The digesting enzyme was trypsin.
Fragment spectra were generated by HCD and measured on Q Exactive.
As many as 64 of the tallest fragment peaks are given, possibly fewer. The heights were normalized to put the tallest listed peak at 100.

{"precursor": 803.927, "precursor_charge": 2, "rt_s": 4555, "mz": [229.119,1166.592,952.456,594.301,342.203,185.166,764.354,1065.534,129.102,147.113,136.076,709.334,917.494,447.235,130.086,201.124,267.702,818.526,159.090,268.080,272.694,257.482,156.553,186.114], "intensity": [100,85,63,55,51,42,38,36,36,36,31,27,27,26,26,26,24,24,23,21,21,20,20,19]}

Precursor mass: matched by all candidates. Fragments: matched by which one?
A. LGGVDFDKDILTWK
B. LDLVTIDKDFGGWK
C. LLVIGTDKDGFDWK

The answer is B. Matches (b and y ions) = 1 for A, 9 for B and 1 for C.

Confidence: near certain
Interpreted peaks:
129.102: y1-H2O
130.086: y1-NH3
147.113: y1
159.090: imm. W
201.124: a2
229.119: b2
342.203: b3
447.235: y4
594.301: y5
709.334: y6
952.456: y8
1065.534: y9
1166.592: y10